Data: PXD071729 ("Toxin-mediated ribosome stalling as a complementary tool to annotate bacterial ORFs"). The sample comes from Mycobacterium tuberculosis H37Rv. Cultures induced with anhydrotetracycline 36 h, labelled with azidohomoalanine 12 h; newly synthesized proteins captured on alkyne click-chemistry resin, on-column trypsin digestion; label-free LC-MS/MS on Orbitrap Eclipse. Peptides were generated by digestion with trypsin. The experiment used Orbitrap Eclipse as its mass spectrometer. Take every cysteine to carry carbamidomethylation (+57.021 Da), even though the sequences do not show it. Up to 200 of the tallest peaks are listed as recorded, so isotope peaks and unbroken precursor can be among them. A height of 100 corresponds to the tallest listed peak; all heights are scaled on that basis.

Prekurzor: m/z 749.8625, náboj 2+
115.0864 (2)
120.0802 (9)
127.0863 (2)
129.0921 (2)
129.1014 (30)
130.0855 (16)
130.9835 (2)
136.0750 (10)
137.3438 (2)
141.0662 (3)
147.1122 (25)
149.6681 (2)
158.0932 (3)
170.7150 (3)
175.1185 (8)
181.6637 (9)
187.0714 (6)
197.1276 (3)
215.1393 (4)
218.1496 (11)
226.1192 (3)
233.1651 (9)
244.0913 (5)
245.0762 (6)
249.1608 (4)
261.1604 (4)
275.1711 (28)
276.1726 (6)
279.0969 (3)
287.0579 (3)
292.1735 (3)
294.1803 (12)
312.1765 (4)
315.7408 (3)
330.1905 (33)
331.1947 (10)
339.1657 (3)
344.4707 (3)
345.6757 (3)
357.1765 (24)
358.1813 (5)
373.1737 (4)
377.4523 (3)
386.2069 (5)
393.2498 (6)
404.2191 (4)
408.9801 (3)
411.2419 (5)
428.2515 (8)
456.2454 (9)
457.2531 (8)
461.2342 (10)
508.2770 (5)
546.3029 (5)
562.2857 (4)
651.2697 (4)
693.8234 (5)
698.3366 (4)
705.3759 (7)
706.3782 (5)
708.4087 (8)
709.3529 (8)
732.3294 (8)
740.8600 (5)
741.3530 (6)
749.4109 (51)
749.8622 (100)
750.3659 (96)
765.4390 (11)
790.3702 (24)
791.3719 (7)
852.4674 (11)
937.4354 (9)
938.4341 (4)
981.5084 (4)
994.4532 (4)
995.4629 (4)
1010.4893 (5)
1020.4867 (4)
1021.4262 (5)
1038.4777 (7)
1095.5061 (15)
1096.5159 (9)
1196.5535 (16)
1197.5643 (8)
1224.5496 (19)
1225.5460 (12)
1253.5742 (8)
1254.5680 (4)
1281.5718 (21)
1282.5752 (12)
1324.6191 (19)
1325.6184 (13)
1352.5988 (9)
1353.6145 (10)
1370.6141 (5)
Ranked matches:
1. IFEREDFTGEGAK - 99%
Elemental formula: C66H99N17O23; Mass error: +0.3 ppm; Share of listed intensity explained: 62%; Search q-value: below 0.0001; Protein's organism: Mycobacterium tuberculosis; Observed mass: 1497.710 Da
Interpreted peaks:
120.0802	immonium F
129.1014	y1-H2O
130.0855	y1-NH3
147.1122	y1
187.0714	int GE
218.1496	y2
233.1651	a2
244.0913	int GEG
245.0762	int ED
261.1604	b2
275.1711	y3
276.1726	y3 13C
386.2069	y4-H2O
461.2342	y5
546.3029	b4
562.2857	y6
709.3529	y7
740.8600	precursor-H2O^2
741.3530	precursor-NH3^2
749.8622	precursor^2
750.3659	precursor^2 13C
790.3702	b6
791.3719	b6 13C
937.4354	b7
938.4341	b7 13C
1010.4893	a8
1020.4867	b8-H2O
1038.4777	b8
1095.5061	b9
1096.5159	b9 13C
1196.5535	a10
1197.5643	a10 13C
1224.5496	b10
1225.5460	b10 13C
1253.5742	a11
1254.5680	a11 13C
1281.5718	b11
1282.5752	b11 13C
1324.6191	a12
1325.6184	a12 13C
1352.5988	b12